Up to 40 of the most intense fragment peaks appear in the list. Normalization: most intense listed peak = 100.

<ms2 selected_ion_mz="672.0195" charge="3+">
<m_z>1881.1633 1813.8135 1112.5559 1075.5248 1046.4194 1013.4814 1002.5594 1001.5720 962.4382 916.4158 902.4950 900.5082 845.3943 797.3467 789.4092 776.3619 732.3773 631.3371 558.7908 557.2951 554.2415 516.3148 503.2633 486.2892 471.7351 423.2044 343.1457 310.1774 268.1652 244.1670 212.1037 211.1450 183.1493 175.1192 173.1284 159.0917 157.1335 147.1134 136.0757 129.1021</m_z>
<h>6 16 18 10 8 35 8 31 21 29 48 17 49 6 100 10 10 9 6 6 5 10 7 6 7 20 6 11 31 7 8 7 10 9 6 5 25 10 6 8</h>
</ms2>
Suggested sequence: KYPNPMNPAVIGTDVIER - almost certain
Modified residues: none; Chemical formula: C89H144N24O27S; Calculated monoisotopic mass: 2013.0353 Da; Mass error: +0.7 ppm; Explained intensity: 63%; Measured neutral mass: 2013.037 Da
Interpreted peaks:
136.08 imm. Y
175.12 y1
212.10 int PN
268.17 int PAV
343.15 int NPM
423.20 b7^2+
471.74 b8^2+
503.26 b4
516.31 y4
554.24 int PNPMN
631.34 y5
732.38 y6
789.41 y7
845.39 b7
902.50 y8
1001.57 y9
1013.48 b9
1112.56 b10

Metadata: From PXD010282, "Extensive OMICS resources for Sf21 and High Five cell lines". Organisms in this study: Spodoptera frugiperda and Trichoplusia ni. Conditions of this sample: strain: High Five; material: cells; extract: tryptic peptides, high pH reversed-phase prefractionated; method: MaxQuant Andromeda peak list, HCD FTMS. Cleaved with trypsin. Note that fragments of known charge are reported as if singly charged.